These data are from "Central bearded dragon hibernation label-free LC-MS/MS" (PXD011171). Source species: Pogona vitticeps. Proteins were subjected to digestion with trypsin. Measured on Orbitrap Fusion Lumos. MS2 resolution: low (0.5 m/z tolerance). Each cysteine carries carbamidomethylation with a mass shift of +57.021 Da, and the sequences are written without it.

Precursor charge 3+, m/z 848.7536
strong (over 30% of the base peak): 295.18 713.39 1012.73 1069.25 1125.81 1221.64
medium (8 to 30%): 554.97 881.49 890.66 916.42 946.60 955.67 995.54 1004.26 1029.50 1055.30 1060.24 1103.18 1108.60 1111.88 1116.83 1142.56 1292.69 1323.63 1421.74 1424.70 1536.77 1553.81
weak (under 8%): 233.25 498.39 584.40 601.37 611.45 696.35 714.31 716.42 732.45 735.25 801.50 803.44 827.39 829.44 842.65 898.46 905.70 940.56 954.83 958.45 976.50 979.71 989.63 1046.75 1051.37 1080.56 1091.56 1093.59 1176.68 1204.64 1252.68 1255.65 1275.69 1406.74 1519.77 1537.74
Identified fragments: y2 = 295.18, y10 = 1252.68, y11 = 1323.63, y16²⁺ = 916.42, b6 = 584.40, b7 = 713.39, b9 = 881.49, b10 = 995.54, b10²⁺ = 498.39, b11 = 1108.60, b11²⁺ = 554.97, b12 = 1221.64, b12²⁺ = 611.45, b13 = 1292.69, b14 = 1421.74, b15 = 1536.77, b17²⁺ = 890.66, b19²⁺ = 1012.73, b20²⁺ = 1069.25, b21²⁺ = 1125.81, b7-NH3 = 696.35, b11-NH3 = 1091.56, b12-NH3 = 1204.64, b13-NH3 = 1275.69, b15-NH3 = 1519.77, b20-H2O²⁺ = 1060.24, b21-H2O²⁺ = 1116.83, b7 isotope = 714.31, b15 isotope = 1537.74
Top candidate: KAAGQQEPANLLAEDKDEDLLFE - near certain, 99%
Modified residues: none
Chemical formula: C110H174N28O41
Error: -0.1 ppm
Cleavages seen: 13 of 22
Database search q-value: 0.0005
Precursor neutral mass: 2543.239 Da
Residues whose order the peaks leave open: K1-Q6, P8-A9, K16-D17, E18-D19, F22-E23